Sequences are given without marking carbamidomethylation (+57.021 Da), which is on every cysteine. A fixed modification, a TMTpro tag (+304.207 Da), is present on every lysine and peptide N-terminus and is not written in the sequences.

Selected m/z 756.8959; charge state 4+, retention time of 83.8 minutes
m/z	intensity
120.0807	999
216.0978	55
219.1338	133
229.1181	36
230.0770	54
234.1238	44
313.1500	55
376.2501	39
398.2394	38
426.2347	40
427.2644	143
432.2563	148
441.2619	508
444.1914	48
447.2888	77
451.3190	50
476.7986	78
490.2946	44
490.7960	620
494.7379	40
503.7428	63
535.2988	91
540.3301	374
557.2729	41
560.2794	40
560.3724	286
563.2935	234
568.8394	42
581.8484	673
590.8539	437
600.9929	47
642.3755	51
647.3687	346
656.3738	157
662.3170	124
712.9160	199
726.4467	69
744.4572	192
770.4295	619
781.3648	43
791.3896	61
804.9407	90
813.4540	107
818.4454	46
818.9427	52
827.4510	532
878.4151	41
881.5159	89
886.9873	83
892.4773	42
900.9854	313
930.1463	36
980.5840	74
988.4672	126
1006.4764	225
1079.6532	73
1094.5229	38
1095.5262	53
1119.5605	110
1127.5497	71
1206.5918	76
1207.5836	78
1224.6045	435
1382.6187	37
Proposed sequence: AALPSHVVTMLDNFPTNLHPMSQLS (0.99)
Chemical formula: C128[13C]7H215N33[15N]2O39S2 | Precursor mass error: +0.4 ppm | Cleavages seen: 16 of 24 | Protein: Citrate synthase, mitochondrial (Cs, Q9CZU6) | Position in protein: 145-169 | Taxon: Mus musculus | Termini: one end was not made by the enzyme | Order not fixed by the main ion series: P4-S5, T16-H19, P20-Q23, L24-S25
Peak assignments: 120.0807 = immonium F, 216.0978 = internal TN, 219.1338 = y2, 229.1181 = internal LD, 230.0770 = internal DN, 313.1500 = internal PTN, 376.2501 = b1, 426.2347 = internal PTNL, 432.2563 = b6-H2O 2+, 441.2619 = b6 2+, 444.1914 = internal PMSQ, 447.2888 = b2, 490.7960 = b7 2+, 540.3301 = b8 2+, 557.2729 = internal PMSQL, 560.3724 = b3, 563.2935 = internal PTNLH, 581.8484 = b9-H2O 2+, 590.8539 = b9 2+, 647.3687 = b10-H2O 2+, 656.3738 = b10 2+, 662.3170 = y6, 712.9160 = b11 2+, 726.4467 = b5-H2O, 744.4572 = b5, 770.4295 = b12 2+, 781.3648 = y7-H2O, 818.4454 = b13-H2O 2+, 818.9427 = b13-NH3 2+, 827.4510 = b13 2+, 881.5159 = b6, 892.4773 = b14-NH3 2+, 900.9854 = b14 2+, 980.5840 = b7, 1079.6532 = b8, 1127.5497 = y10, 1206.5918 = y11-H2O, 1207.5836 = y11-NH3, 1224.6045 = y11

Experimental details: The sample under study is from Mus musculus. Conditions of this sample: extract: streptavidin-enriched biotinylated proteins; fraction: fraction 11. Digest: trypsin. Fragmentation was done with HCD.